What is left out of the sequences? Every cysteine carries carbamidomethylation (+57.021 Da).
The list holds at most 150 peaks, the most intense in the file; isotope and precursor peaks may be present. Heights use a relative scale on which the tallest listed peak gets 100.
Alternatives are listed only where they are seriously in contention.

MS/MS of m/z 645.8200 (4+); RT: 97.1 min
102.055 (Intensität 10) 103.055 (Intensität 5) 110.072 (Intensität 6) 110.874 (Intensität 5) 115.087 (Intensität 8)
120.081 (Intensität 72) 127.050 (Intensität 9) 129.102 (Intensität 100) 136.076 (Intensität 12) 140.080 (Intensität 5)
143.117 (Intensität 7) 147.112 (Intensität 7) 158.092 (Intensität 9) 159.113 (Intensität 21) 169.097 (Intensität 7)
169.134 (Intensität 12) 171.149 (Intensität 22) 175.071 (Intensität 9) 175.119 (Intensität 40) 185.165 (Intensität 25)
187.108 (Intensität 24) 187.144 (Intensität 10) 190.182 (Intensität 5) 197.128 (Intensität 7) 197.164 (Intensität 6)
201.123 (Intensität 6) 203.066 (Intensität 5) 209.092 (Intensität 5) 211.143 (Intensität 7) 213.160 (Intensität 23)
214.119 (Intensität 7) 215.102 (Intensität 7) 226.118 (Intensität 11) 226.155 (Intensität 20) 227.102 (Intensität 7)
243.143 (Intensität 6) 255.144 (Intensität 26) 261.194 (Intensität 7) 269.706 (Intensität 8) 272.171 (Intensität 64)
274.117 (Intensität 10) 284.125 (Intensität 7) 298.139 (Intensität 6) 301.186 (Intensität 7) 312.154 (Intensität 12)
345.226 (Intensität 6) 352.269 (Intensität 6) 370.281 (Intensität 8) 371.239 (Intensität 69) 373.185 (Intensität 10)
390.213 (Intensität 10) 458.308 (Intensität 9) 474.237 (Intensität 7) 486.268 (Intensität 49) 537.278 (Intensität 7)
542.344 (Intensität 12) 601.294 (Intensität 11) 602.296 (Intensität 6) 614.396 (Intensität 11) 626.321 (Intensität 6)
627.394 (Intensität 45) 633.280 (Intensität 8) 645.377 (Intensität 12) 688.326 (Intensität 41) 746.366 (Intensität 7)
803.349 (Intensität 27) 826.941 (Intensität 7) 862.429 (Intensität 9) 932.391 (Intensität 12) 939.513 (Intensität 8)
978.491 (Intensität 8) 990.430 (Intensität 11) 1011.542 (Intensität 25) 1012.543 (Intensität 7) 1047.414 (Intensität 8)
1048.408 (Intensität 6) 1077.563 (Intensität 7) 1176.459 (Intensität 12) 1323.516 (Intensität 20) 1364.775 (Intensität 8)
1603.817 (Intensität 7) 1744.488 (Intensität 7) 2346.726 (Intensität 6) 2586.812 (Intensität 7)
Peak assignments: 102.055 is imm E; 120.081 is imm F; 129.102 is b2^2; 158.092 is y1-NH3; 159.113 is internal SV-CO; 169.097 is internal SV-H2O; 169.134 is internal PV-CO; 175.071 is internal DS-CO; 175.119 is y1; 187.108 is internal SV; 197.128 is internal PV; 203.066 is internal DS; 211.143 is internal LP; 215.102 is internal VD; 243.143 is internal NK; 255.144 is y2-NH3; 272.171 is y2; 312.154 is internal PVD; 352.269 is b3-H2O; 370.281 is b3; 371.239 is y3; 390.213 is internal FNK; 486.268 is y4; 537.278 is internal FNKF; 601.294 is y5; 602.296 is y5 isotope; 688.326 is y6; 803.349 is y7; 932.391 is y8; 1047.414 is y9; 1048.408 is y9 isotope; 1176.459 is y10; 1323.516 is y11
Peptide: KKLPVDSVFNKFEDEDSDDVPR at M+1
Estimated confidence: 0.70
Alternative assignments: KKLPVDSVFN[Deamidated]KFEDEDSDDVPR 0.20
Organism: Homo sapiens; Measured neutral mass: 2579.251 Da (M+1 peak)

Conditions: Organism: Homo sapiens. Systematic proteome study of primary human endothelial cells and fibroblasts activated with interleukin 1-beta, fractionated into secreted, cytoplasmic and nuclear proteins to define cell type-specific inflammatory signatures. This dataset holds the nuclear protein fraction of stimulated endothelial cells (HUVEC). Conditions of this sample: strain: HUVEC (primary human umbilical vein endothelial cells); material: endothelial cells; treatment: interleukin 1-beta; extract: nuclear protein fraction; method: label-free DDA, Q Exactive. Protein cleavage by trypsin. Fragmented by HCD.